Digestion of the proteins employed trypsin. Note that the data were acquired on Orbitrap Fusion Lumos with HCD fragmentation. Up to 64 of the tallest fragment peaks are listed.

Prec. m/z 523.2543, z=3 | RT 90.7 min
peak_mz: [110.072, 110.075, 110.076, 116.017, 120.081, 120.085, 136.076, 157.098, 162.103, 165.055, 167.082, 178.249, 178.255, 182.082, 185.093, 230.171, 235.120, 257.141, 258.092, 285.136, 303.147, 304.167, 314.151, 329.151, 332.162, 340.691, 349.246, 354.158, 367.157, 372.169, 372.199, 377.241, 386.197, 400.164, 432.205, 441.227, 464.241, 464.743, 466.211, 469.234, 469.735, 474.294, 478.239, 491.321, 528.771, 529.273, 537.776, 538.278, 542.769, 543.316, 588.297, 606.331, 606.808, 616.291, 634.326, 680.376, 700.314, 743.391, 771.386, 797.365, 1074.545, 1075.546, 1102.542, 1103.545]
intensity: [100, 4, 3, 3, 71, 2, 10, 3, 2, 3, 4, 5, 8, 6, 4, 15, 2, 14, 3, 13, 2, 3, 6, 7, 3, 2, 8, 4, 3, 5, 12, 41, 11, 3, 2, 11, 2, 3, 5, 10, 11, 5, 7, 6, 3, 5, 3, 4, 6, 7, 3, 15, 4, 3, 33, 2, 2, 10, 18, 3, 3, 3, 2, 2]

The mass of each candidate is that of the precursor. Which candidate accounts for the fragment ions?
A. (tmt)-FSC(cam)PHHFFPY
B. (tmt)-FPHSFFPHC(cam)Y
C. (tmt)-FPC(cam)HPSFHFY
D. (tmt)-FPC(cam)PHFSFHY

Answer: C ((tmt)-FPC(cam)HPSFHFY). b and y ions that find a matching peak: 2 for A, 3 for B, 12 for C and 7 for D.

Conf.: confident
Marked peaks: 110.07 = Imm-H, 120.08 = Imm-F, 136.08 = Imm-Y, 157.10 = int. PS-28, 167.08 = int. PS-18, 182.08 = y1, 185.09 = int. PS, 230.17 = whole tag, 235.12 = int. HP, 257.14 = int. FH-28, 258.09 = int. PC(cam), 285.14 = int. FH, 314.15 = int. PSF-18, 329.15 = y2, 332.16 = int. PSF, 349.25 = a1, 354.16 = int. SFH-18, 372.17 = int. SFH, 377.24 = b1, 386.20 = b4^2+, 432.21 = int. FHF, 466.21 = y3, 469.23 = b6-18^2+, 469.74 = b6-18^2+ 13C, 474.29 = b2, 478.24 = b6^2+, 542.77 = b7-18^2+, 606.33 = a3, 616.29 = int. PSFHF, 634.33 = b3, 700.31 = y5, 743.39 = a4, 771.39 = b4, 797.37 = y6, 1074.55 = a7, 1075.55 = a7 13C, 1102.54 = b7, 1103.55 = b7 13C